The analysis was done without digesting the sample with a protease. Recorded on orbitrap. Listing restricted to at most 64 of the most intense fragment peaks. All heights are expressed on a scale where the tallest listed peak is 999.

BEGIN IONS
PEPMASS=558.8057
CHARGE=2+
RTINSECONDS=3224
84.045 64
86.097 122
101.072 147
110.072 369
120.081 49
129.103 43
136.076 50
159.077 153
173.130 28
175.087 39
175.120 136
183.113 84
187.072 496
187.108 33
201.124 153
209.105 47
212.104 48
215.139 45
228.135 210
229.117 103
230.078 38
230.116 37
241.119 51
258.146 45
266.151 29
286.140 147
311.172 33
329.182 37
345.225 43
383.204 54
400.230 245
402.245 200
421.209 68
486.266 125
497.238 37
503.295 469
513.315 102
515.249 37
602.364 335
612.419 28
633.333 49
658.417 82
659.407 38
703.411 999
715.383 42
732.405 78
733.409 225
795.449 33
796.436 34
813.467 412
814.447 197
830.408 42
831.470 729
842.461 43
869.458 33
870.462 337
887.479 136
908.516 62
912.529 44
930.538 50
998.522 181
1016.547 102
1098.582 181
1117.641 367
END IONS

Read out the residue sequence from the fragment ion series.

The 2+ precursor ion, m/z 558.8057, has neutral mass 1115.597 Da.

The y series is read from the C-terminus and starts from water plus a proton (19.018):
y1 175.120: +156.102 = R
y3 345.225: +170.105 = a gap consistent with A + V, or G + L/I
y4 402.245: +57.020 = G
y5 503.295: +101.050 = T
y6 602.364: +99.069 = V
y7 703.411: +101.047 = T
y8 831.470: +128.059 = Q
y9 930.538: +99.068 = V
Step from the last y ion to MH+: 186.07 = a gap consistent with W, or A + D, or E + G

Beginning at a proton (1.007), read the b ions from the N-terminus:
b ion 187.072: +186.065 = a gap consistent with W, or A + D, or E + G
b ion 286.140: +99.068 = V
b ion 515.249: +229.109 = a gap consistent with Q + T

That gives {186.065}VQTVTG{170.105}R; these steps do not settle the rest.

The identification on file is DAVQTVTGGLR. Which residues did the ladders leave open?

186.065 = DA (calculated 186.064)
170.105 = GL (calculated 170.106)
The whole peptide comes to 1115.593 Da, against 1115.597 measured.

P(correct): 99%
Fragment matches: 84.045: imm(Q-NH3) | 86.097: imm(L/I) | 101.072: imm(Q) | 159.077: a2 | 173.130: int. TV-CO | 175.120: y1 | 183.113: int. TV-H2O | 187.072: b2 | 201.124: int. TV | 212.104: int. QT-H2O | 228.135: int. VQ | 230.116: int. QT | 258.146: a3 | 286.140: b3 | 311.172: int. VQT-H2O | 329.182: int. VQT | 345.225: y3 | 402.245: y4 | 486.266: y5-NH3 | 497.238: b5-H2O | 503.295: y5 | 515.249: b5 | 602.364: y6 | 703.411: y7 | 813.467: y8-H2O | 814.447: y8-NH3 | 831.470: y8 | 912.529: y9-H2O | 930.538: y9